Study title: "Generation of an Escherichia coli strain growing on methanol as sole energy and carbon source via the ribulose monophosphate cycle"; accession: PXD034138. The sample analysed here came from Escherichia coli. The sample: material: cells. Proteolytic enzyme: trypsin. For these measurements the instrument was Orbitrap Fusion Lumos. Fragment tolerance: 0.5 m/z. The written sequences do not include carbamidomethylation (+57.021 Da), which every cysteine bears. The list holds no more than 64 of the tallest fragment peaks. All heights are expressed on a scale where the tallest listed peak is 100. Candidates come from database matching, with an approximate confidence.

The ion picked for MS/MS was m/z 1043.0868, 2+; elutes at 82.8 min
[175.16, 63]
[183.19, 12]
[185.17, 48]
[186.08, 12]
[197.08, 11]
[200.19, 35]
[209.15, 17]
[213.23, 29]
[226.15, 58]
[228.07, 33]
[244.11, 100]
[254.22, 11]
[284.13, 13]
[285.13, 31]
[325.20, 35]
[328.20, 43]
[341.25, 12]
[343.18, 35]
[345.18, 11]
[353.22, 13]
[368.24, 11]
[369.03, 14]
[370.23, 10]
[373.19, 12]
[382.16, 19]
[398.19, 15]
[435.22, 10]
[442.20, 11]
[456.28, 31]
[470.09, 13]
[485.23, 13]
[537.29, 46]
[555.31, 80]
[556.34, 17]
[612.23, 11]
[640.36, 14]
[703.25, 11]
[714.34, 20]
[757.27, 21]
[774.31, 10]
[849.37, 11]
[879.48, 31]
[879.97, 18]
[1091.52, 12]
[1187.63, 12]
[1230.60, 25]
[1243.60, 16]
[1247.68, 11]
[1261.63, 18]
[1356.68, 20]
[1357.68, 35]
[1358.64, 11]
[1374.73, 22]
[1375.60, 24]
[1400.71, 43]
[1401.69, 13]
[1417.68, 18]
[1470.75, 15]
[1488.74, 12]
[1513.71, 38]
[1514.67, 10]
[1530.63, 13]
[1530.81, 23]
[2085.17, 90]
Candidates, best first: {"LVDKVIGITNEEAISTARR": 0.99}
PTMs: none
Calculated mass: 2084.1590 Da
Precursor error: +0.0 ppm
Protein: Cysteine synthase A (cysK, P0ABK6)
Position in protein: 243-261
Measured neutral mass: 2084.159 Da
Order not fixed by the main ion series: L1-V2, G7-I8, T9-R18
Annotation: [(175.16, "y1"), (1247.68, "y11"), (1417.68, "y13"), (1530.81, "y14"), (879.48, "y16 2+"), (213.23, "b2"), (328.20, "b3"), (456.28, "b4"), (555.31, "b5"), (485.23, "y4-H2O"), (1230.60, "y11-NH3"), (1400.71, "y13-NH3"), (537.29, "b5-H2O"), (185.17, "a2"), (640.36, "a6"), (556.34, "b5 13C"), (1401.69, "y13-NH3 13C")]